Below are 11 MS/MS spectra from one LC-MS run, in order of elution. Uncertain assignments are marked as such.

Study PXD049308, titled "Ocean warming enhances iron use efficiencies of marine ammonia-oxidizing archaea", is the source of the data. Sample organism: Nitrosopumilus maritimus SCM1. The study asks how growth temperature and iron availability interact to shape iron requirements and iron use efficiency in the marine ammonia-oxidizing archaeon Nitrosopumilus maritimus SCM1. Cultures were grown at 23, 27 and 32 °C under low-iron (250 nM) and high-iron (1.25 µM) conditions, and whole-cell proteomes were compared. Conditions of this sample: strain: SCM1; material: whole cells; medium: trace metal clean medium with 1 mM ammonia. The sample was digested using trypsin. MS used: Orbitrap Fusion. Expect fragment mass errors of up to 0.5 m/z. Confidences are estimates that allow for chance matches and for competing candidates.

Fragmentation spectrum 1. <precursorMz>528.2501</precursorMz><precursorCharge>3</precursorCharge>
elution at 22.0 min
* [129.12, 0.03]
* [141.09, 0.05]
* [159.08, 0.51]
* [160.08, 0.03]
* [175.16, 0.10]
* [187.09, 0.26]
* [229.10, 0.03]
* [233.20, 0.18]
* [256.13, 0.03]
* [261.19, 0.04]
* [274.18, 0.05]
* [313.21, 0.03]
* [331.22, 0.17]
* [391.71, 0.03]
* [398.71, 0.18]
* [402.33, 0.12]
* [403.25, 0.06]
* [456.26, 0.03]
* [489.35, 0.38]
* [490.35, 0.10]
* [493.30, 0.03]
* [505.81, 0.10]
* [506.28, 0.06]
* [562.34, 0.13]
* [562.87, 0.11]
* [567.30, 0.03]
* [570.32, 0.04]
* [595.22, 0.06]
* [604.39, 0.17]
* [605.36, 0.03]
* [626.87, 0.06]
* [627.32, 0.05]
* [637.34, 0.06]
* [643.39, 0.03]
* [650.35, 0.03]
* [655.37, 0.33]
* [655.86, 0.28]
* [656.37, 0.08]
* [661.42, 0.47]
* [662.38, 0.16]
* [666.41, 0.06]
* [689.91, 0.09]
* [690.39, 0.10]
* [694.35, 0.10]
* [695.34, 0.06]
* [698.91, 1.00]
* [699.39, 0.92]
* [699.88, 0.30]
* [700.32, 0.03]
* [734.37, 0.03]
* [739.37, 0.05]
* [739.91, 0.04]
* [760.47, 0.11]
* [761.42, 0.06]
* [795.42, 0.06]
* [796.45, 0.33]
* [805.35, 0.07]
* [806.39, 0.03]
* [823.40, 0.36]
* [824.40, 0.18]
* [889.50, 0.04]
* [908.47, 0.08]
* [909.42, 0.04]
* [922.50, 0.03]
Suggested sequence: DASGEIVEVGDSAGVR with a sodium ion in place of a proton (+21.982 Da) (unlocalised) [high]
Peak labels:
159.08,a2
175.16,y1
187.09,b2
256.13,b3-H2O
331.22,b4 or y3
402.33,y4
456.26,y9 2+
489.35,y5
505.81,y10 2+
562.34,y11 2+
604.39,y6
605.36,y6 iso1
643.39,y7-H2O
655.37,y13 2+ or b14 2+
661.42,y7
662.38,y7 iso1
689.91,y14-H2O 2+
698.91,y14 2+
734.37,y15 2+
760.47,y8
761.42,y8 iso1
805.35,b8-H2O
806.39,b8-H2O iso1
823.40,b8
824.40,b8 iso1
922.50,b9

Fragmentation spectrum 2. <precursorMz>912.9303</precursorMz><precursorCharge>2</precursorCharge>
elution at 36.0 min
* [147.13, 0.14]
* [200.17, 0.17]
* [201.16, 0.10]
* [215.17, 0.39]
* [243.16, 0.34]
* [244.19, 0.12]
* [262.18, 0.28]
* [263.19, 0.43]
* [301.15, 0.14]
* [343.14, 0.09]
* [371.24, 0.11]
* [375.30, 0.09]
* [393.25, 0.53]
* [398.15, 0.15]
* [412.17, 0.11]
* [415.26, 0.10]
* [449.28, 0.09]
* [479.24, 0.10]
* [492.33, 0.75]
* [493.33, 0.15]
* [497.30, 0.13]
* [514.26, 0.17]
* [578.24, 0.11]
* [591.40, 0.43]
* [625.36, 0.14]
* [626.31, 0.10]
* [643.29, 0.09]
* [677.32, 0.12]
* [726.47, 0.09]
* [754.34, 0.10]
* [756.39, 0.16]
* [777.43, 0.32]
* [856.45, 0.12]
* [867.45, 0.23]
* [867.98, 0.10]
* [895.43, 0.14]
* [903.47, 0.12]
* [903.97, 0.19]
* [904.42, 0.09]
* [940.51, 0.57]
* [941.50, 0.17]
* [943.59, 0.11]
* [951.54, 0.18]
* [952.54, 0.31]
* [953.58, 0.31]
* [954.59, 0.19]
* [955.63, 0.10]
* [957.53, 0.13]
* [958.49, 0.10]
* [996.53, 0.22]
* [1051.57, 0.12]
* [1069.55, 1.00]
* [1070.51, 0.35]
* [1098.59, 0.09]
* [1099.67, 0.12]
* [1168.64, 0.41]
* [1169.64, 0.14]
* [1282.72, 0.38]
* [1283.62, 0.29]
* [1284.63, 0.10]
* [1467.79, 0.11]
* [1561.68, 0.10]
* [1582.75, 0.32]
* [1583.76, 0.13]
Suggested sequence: LEN(deam)GQNVEYWVVMDK [very high]
Elemental formula: C81H121N19O27S
Theoretical neutral mass: 1823.8400 Da
Peak labels:
147.13,y1
215.17,a2
243.16,b2
262.18,y2
375.30,y3-H2O
393.25,y3
398.15,b4-NH3
415.26,b4
492.33,y4
493.33,y4 iso1
591.40,y5
756.39,b7
777.43,y6
856.45,y14 2+
867.45,b8-H2O
903.97,p-H2O 2+
940.51,y7
941.50,y7 iso1
1051.57,y8-H2O
1069.55,y8
1070.51,y8 iso1
1168.64,y9
1169.64,y9 iso1
1282.72,y10
1283.62,y10 iso1
1467.79,y12
1582.75,y13
1583.76,y13 iso1

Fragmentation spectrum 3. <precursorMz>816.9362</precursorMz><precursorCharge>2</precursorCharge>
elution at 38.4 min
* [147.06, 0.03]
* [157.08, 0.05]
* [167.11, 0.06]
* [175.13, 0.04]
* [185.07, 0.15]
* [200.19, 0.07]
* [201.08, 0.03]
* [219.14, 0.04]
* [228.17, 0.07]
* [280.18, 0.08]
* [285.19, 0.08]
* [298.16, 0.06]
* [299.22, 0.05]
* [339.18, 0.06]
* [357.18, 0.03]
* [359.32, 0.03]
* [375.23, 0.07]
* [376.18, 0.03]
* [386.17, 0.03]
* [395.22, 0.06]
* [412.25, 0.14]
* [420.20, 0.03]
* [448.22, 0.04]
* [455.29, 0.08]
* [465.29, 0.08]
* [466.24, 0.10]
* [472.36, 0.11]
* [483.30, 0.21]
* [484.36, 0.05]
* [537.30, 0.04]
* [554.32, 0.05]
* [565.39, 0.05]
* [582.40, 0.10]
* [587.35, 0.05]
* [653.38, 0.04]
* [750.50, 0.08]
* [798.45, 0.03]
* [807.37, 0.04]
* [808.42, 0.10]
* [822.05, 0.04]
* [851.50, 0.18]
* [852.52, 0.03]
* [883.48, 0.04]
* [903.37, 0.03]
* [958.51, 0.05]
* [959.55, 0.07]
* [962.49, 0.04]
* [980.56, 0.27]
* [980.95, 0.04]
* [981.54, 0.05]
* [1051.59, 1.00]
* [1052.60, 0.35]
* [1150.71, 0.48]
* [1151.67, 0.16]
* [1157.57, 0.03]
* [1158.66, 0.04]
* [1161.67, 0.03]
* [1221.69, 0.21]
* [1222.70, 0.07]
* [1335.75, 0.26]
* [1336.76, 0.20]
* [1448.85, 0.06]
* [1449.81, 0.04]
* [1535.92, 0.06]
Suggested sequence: PSINAVAETYDLALR [very high]
Elemental formula: C72H117N19O24
Theoretical neutral mass: 1631.8519 Da
Peak labels:
167.11,b2-H2O
175.13,y1
185.07,b2
280.18,b3-H2O
298.16,b3
359.32,y3
395.22,b4-NH3
412.25,b4
465.29,b5-H2O
466.24,b5-NH3
472.36,y4
483.30,b5
484.36,b5 iso1
554.32,a6
565.39,b6-NH3
582.40,b6
587.35,y5
653.38,b7
750.50,y6
851.50,y7
852.52,y7 iso1
883.48,b9
962.49,y8-H2O
980.56,y8
1051.59,y9
1052.60,y9 iso1
1150.71,y10
1151.67,y10 iso1
1161.67,b11
1221.69,y11
1222.70,y11 iso1
1335.75,y12
1336.76,y12 iso1
1448.85,y13
1449.81,y13 iso1
1535.92,y14

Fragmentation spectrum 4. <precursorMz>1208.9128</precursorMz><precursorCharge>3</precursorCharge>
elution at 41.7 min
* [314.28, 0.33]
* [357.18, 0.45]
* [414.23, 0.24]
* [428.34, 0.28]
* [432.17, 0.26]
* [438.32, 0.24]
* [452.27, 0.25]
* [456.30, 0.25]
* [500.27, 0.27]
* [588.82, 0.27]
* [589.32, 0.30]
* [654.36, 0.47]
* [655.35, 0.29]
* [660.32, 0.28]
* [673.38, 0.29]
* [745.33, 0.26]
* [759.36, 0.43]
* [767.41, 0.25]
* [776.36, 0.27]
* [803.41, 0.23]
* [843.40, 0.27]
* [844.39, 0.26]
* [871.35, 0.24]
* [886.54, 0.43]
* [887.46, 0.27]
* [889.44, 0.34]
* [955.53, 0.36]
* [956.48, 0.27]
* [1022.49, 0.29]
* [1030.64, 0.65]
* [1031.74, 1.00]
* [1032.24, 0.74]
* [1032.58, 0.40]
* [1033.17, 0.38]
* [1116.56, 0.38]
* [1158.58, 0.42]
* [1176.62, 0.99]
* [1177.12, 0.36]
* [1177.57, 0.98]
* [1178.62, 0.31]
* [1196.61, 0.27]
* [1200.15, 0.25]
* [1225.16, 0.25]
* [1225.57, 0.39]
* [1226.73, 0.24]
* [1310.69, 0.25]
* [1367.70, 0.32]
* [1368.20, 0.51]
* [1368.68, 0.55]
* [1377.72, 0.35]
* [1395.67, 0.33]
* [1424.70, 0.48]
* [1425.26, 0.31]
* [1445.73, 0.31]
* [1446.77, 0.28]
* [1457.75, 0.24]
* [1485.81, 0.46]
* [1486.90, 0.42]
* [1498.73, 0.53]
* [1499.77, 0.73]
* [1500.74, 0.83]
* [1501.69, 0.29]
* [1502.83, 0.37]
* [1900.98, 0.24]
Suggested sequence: TGTGDMNVLGTQWSIPVVTYGPGDPHEAHTIDEK selected as M+2 [low]
Peak labels:
414.23,b5-H2O
432.17,b5
588.82,y10 2+
660.32,b7-NH3
776.36,b8
871.35,b9-H2O
889.44,b9
1022.49,y19-H2O 2+
1031.74,y19 2+
1176.62,y10
1367.70,y25 2+
1445.73,y13
1446.77,y13 iso1
1500.74,b29-H2O 2+
1502.83,y14

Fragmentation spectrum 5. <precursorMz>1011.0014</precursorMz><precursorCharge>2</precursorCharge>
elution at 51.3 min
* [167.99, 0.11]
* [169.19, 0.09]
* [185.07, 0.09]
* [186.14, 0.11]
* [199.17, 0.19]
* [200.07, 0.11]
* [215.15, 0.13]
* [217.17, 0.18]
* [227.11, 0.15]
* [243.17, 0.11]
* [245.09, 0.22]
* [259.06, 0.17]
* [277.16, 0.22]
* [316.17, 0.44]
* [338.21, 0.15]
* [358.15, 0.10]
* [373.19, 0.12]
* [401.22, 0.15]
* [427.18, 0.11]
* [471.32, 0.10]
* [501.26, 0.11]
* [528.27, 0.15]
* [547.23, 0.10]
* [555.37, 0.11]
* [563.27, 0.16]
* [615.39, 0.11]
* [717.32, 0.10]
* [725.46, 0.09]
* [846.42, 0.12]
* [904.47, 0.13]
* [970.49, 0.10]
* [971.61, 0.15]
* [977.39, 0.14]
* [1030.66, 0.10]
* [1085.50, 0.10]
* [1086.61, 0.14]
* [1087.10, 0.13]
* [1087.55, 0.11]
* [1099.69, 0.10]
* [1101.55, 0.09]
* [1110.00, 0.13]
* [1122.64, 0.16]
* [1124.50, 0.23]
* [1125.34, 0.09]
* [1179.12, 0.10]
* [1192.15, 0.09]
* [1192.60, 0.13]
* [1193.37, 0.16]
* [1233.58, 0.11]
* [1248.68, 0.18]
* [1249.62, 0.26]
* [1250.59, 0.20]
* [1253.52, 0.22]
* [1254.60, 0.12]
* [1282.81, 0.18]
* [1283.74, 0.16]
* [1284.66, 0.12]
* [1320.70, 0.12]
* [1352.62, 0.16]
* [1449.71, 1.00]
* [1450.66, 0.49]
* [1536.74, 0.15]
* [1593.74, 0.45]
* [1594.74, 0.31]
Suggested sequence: ILEDSTIYDEILNYYR selected as M+1 [high]
Elemental formula: C92H138N20O31
Theoretical neutral mass: 2018.9837 Da
Peak labels:
199.17,a2
227.11,b2
338.21,y2 or b3-H2O
471.32,b4
501.26,y3
615.39,y4
970.49,y7
1085.50,y8
1248.68,y9

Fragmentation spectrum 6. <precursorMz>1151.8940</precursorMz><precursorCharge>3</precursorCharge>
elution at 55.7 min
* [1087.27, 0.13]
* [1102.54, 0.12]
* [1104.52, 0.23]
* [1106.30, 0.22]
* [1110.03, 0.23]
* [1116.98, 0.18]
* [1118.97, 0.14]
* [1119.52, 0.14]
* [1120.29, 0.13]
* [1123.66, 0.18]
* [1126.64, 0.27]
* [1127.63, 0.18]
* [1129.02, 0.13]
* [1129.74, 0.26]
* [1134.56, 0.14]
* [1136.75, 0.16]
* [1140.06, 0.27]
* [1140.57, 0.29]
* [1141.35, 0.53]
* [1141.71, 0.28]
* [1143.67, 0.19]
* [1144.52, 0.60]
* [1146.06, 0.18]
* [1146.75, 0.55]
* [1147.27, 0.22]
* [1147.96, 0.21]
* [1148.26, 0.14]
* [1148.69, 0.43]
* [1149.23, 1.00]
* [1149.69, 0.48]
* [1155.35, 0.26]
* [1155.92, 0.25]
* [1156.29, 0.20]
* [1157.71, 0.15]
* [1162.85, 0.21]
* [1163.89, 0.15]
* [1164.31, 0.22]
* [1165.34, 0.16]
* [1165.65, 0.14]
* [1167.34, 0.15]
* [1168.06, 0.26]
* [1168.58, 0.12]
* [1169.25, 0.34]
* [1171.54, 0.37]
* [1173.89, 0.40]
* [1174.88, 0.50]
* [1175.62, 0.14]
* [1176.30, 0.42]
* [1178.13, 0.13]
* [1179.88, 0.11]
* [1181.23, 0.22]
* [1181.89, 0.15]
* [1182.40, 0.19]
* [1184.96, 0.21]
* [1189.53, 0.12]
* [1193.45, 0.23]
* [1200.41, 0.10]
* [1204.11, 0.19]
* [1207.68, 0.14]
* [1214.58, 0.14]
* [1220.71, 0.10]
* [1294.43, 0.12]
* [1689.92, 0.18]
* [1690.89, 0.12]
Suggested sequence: ISESETC(cam)VMVNGEDIVPETMTGTISSLIAGSPK selected as M+1 [very low]
Peak labels:
1689.92,y17
1690.89,y17 iso1

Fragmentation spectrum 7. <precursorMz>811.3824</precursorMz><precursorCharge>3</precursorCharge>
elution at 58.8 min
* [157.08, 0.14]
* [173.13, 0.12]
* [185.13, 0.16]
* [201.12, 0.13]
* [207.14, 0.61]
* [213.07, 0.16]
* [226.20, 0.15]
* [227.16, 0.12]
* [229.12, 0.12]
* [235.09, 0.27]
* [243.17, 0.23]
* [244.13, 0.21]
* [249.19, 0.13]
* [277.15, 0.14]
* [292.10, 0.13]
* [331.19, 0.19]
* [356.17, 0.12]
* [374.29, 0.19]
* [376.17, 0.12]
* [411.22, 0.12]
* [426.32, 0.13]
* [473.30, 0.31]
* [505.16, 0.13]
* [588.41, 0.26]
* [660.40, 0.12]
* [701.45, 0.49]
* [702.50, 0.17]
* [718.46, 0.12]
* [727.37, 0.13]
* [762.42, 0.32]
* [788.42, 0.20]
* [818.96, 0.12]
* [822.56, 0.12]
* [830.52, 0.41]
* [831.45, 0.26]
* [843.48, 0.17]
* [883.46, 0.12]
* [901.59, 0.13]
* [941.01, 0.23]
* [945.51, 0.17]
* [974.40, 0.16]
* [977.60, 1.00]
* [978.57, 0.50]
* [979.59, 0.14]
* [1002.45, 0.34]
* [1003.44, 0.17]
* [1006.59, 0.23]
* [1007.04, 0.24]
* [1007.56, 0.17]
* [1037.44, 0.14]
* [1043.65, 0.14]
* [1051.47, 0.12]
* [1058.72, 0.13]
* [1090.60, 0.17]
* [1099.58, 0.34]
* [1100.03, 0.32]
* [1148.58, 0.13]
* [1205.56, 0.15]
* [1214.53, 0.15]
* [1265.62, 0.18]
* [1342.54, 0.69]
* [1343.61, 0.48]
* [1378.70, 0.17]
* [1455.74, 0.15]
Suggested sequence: none found

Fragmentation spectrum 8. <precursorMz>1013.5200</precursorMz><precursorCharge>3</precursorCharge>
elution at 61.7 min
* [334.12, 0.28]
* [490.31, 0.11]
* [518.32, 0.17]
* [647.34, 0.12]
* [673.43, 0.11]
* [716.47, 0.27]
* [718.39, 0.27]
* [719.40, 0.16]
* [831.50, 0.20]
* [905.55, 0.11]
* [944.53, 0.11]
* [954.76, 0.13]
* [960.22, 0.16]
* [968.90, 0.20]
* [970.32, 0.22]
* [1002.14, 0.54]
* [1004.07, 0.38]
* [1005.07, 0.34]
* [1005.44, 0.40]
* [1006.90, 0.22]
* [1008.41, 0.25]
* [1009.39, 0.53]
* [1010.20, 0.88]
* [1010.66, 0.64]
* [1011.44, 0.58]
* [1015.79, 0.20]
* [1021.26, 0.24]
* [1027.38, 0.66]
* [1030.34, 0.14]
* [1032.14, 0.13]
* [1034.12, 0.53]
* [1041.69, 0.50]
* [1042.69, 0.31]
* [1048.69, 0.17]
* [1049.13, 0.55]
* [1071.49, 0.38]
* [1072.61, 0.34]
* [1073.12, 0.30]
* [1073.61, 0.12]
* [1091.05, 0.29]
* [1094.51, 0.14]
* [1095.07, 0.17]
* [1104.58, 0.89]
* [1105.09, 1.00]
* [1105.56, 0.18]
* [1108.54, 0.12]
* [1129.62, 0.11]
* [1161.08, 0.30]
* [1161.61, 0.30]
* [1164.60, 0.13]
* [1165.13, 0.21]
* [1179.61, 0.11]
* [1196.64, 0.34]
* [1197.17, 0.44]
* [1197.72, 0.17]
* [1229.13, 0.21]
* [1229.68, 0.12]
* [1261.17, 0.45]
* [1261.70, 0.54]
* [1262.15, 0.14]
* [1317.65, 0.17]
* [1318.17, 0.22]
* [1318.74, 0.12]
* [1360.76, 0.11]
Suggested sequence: FADALEAIPLTLSENAGM(ox)DPIDTLTLLR with a sodium ion in place of a proton (+21.982 Da); the site is not settled [low]
Peak labels:
334.12,b3
490.31,a5
518.32,b5
647.34,b6
716.47,y6
718.39,b7
719.40,b7 iso1
831.50,y7 or b8
944.53,y8
1041.69,y9
1042.69,y9 iso1
1104.58,y20 2+ or b21 2+
1161.08,y21 2+
1196.64,y22 2+
1261.17,y23 2+
1318.17,y24 2+
1360.76,y12

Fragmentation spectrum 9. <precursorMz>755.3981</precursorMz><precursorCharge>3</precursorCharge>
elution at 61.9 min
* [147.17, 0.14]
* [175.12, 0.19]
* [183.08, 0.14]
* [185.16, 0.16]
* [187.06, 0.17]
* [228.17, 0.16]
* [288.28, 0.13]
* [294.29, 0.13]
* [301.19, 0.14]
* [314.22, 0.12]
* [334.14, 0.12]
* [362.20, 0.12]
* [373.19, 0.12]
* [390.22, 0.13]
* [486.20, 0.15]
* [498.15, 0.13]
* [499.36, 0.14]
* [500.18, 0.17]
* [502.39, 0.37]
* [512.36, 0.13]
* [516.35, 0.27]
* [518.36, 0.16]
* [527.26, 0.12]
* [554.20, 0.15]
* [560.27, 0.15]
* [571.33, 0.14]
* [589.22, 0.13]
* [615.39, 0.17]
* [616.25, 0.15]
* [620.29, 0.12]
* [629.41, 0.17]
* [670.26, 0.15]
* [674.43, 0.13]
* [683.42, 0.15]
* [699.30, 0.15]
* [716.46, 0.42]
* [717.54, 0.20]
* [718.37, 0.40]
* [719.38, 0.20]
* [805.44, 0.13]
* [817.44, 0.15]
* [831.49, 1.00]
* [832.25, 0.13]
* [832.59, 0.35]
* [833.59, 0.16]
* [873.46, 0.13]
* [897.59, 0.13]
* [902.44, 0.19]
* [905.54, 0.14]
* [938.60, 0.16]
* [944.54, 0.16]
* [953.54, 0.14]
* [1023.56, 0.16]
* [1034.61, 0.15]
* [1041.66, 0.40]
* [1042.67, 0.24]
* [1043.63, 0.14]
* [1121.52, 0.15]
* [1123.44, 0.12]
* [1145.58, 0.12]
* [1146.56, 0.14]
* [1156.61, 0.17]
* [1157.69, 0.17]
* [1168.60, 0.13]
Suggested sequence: no peptide assigned

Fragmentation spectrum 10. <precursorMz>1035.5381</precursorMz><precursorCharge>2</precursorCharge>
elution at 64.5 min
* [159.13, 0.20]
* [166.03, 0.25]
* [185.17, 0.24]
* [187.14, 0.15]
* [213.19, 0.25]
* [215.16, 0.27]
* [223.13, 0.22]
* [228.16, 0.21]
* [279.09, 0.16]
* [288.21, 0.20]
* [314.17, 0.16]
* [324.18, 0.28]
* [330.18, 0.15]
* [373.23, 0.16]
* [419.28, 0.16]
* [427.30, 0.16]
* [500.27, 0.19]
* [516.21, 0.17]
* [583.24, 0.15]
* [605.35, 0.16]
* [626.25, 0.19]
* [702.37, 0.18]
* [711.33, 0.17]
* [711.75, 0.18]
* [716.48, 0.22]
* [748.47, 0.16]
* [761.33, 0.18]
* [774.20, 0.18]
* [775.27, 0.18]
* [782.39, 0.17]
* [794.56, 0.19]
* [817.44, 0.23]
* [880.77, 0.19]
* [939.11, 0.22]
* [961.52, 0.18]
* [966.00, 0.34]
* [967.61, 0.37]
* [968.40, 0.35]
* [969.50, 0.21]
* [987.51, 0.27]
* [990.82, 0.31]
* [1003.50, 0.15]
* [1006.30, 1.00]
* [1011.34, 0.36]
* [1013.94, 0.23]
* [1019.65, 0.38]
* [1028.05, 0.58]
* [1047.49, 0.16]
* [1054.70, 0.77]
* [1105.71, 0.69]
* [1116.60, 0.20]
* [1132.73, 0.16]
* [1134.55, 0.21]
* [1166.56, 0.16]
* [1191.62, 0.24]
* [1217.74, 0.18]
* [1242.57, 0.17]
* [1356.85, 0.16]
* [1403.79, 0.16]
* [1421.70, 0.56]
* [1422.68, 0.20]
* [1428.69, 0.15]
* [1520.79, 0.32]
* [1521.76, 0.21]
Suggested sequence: LVETGTDTGIFTGEVILTGF [very high]
Elemental formula: C94H148N20O32
Theoretical neutral mass: 2069.0569 Da
Peak labels:
166.03,y1
185.17,a2
213.19,b2
223.13,y2
314.17,a3
324.18,y3 or b3-H2O
419.28,y4-H2O
500.27,b5
583.24,b6-H2O
716.48,b7
817.44,b8
987.51,b10
1116.60,b11-H2O
1134.55,b11
1421.70,b14
1422.68,b14 iso1
1520.79,b15
1521.76,b15 iso1

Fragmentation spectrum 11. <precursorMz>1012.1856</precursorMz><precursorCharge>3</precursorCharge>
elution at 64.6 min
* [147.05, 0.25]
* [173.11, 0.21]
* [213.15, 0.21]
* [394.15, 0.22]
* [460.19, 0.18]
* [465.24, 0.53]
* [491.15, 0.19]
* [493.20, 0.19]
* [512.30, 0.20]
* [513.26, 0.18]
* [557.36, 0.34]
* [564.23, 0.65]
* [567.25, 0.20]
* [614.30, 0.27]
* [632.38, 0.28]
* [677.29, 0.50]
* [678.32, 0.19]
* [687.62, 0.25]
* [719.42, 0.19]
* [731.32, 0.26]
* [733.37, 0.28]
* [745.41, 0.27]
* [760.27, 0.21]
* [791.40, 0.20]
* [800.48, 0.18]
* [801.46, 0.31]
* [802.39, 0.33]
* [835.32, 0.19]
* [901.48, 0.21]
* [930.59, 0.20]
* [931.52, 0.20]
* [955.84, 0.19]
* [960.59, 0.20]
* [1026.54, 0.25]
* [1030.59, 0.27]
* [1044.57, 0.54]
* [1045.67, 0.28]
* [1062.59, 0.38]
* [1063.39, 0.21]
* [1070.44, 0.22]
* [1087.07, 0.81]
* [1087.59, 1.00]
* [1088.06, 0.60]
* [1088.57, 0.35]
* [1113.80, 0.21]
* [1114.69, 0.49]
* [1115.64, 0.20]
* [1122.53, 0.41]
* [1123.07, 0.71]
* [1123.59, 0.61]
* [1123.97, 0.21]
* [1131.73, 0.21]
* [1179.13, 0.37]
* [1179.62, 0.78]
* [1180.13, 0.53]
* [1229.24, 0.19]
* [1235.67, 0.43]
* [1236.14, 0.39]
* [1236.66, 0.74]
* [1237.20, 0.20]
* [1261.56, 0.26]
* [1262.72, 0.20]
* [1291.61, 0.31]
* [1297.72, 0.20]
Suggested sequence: ADYDVIIAGGGLAGTITAQAISHYTNQNAK selected as M+1 [high]
Elemental formula: C132H209N37O45
Theoretical neutral mass: 3032.5203 Da
Peak labels:
147.05,y1
460.19,y4
465.24,b4
564.23,b5
677.29,b6
678.32,b6 iso1
1062.59,y9
1087.07,y22 2+
1113.80,y23-H2O 2+
1123.07,y23 2+
1179.13,y24 2+
1180.13,b24 2+
1235.67,y25 2+